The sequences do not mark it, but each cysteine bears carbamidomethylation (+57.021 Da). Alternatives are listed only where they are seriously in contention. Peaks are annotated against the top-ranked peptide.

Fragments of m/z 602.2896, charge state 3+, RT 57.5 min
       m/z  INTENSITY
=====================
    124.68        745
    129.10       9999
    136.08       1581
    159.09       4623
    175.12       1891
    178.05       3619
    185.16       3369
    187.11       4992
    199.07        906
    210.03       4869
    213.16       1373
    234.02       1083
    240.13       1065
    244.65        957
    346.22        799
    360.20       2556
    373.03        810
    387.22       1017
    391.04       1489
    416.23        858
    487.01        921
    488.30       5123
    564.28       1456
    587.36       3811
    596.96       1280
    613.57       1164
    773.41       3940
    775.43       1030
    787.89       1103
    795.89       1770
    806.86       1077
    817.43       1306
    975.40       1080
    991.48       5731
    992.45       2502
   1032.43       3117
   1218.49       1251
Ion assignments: y4 488.30 | a2 187.11 | imm(W) 159.09 | y5 587.36 | b10 1032.43 | y3 360.20 | y1 175.12 | y14 2+ 795.89 | b11 1218.49 | b9 975.40 | b15-H2O 2+ 806.86 | y6 2+ 387.22 | y4 2+ 244.65
Peptide candidates:
1. DVADRDSESGWVKGQR: very likely, 90%
Precursor mass error: -1.7 ppm | Bonds covered: 7 of 15 | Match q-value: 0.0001

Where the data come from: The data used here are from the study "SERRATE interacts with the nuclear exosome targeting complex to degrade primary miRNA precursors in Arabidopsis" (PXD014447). Source species: Arabidopsis thaliana. Protein digestion was performed with trypsin. Mass spectrometer used: Q Exactive.